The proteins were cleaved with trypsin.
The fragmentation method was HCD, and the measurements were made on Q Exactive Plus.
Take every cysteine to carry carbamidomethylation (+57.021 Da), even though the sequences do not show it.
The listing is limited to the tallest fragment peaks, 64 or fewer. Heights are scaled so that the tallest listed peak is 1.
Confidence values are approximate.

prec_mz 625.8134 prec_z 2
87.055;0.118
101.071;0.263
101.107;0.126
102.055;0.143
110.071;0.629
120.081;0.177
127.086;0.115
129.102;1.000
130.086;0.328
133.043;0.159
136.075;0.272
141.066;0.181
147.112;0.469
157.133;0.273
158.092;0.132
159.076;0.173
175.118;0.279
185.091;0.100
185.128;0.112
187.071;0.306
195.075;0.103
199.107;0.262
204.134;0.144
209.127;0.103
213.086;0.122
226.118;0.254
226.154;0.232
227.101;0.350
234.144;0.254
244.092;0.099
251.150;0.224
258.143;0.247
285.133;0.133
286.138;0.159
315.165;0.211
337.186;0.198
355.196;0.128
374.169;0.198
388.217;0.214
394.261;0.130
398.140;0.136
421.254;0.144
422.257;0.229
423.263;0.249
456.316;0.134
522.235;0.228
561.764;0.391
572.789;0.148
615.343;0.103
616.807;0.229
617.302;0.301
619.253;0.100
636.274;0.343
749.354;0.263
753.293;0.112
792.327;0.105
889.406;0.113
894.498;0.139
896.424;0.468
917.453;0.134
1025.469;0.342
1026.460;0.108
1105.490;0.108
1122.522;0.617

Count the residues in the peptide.
Number of residues: 10.

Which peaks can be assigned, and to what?
147.11 = y1, 234.14 = y2, 522.24 = y4, 636.27 = y5, 749.35 = y6, 896.42 = y7, 1025.47 = y8, 1122.52 = y9, 561.76 = y9²⁺, 226.15 = b2, 355.20 = b3, 615.34 = b5, 129.10 = y1-H2O, 130.09 = y1-NH3, 619.25 = y5-NH3, 1105.49 = y9-NH3, 209.13 = b2-NH3, 337.19 = b3-H2O, 101.11 = a1, 616.81 = prec-H2O²⁺, 617.30 = prec-NH3²⁺, 374.17 = PEF internal, 87.06 = imm N, 101.07 = imm Q, 102.06 = imm E, 120.08 = imm F, 133.04 = imm C(cam)

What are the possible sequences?
KPEFINCQSK
Probability correct: 99%
Not ruled out: none close

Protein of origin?
Syntaxin-binding protein 6 (Stxbp6, Q8R3T5), residues 138 to 147.

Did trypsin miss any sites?
None present.